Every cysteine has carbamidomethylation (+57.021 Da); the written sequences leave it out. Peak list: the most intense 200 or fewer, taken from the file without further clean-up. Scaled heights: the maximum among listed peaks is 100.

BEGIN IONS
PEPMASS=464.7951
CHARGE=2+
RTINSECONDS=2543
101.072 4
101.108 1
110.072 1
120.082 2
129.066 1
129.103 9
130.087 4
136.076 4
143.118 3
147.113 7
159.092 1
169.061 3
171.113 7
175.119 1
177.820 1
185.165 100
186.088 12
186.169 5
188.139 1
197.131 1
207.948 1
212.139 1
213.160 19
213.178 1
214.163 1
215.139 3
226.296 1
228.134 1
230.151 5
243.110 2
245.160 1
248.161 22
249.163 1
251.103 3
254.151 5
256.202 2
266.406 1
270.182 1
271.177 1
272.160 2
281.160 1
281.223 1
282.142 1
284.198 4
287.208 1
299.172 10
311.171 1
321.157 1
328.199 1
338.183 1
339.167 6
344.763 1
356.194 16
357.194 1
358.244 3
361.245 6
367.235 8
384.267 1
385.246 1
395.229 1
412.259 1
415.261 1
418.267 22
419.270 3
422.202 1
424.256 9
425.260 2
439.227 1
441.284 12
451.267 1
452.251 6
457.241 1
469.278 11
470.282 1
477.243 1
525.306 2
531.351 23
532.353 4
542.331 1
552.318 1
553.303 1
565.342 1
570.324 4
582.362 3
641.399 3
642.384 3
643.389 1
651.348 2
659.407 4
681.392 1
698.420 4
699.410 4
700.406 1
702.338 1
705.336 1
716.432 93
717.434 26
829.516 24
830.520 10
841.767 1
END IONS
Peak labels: y1 +K (147.113); y2 +T (248.161); y3 +I (361.245); y4 +G (418.267); y5 +L (531.351); y6 +Q (659.407); y7 +G (716.432); y8 +L (829.516); y8++ (415.261); b2 +VL (213.160); b3 +G (270.182); y1-H2O (129.103); y1-NH3 (130.087); y2-H2O (230.151); y6-H2O (641.399); y6-NH3 (642.384); y7-H2O (698.420); y7-NH3 (699.410); a2 (185.165); internal LG-CO (143.118); internal LG (171.113); internal GQ (186.088); internal IT (215.139); internal GIT-H2O (254.151); internal GIT (272.160); internal LGI (284.198); internal LGQ (299.172); internal GQLG (356.194); internal LGIT (385.246); internal LGQL (412.259); imm. Q (101.072); imm. K (101.108); a2 13C (186.169); b2 13C (214.163); y2 13C (249.163); internal GQLG 13C (357.194); y4 13C (419.270); y5 13C (532.353); y6-NH3 13C (643.389); y7 13C (717.434); y8 13C (830.520)
Suggested sequence: VLGQLGITK
Certainty: 99%
Mods: none
Formula: C42H77N11O12
Calculated monoisotopic mass: 927.5753 Da
Mass error: +0.4 ppm
Matched intensity: 80%
Termini: one end was not made by the enzyme
Order taken from the database: none

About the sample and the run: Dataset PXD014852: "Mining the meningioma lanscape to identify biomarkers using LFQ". Sample species: Homo sapiens. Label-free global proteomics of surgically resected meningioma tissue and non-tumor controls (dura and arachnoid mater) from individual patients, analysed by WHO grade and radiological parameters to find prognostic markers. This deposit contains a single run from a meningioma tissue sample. Sample conditions: material: brain tumor tissue; clinical group: meningioma. The peptides result from digestion with trypsin. Run on Q Exactive, fragmented with HCD.